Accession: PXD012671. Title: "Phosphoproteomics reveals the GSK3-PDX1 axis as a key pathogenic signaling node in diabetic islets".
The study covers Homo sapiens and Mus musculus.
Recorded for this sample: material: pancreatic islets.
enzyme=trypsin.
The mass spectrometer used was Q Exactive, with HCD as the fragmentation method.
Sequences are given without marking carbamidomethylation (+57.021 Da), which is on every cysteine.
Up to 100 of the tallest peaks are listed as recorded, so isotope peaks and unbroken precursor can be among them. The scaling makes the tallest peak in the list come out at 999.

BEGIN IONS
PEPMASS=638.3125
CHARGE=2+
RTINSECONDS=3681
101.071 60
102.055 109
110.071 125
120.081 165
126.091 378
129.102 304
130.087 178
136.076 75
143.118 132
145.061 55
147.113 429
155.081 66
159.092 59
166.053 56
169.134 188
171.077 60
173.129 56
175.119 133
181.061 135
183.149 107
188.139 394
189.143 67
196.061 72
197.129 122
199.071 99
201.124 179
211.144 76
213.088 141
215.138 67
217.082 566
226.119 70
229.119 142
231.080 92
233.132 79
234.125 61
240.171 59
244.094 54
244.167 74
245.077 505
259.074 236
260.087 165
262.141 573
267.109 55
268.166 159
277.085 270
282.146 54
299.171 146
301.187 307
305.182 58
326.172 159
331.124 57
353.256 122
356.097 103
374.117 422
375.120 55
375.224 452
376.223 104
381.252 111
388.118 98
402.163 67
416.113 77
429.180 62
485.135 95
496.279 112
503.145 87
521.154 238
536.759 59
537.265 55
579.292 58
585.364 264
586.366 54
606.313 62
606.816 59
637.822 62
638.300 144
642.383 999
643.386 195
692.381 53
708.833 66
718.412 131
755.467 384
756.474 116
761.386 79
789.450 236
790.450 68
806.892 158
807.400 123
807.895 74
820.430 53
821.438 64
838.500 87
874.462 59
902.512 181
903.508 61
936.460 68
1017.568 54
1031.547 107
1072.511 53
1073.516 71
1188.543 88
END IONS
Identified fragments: y1 +K (147.113), y2 +D (262.141), y3 +I (375.224), y5 +PI (585.364), y6 +G (642.383), y7 +I (755.467), y9 +EM[Oxidation] (1031.547), b2 +DE (245.077), b3 +E (374.117), b4 +M[Oxidation] (521.154), y1-H2O (129.102), y1-NH3 (130.087), y8-CH4SO (838.500), b4-H2O (503.145), a2 (217.082), precursor-CH4SO++ (606.313), int IGP (268.166), int IGPI (381.252), immonium E (102.055), b3 iso1 (375.120), y5 iso1 (586.366), precursor-CH4SO++ iso1 (606.816), y6 iso1 (643.386), y7 iso1 (756.474)
Proposed sequence: DEEM[Oxidation]IGPIIDK
Confidence: 0.50
Other candidates: DEEM[Oxidation]IGPILDK - 0.50
I/L variants: identical fragment masses.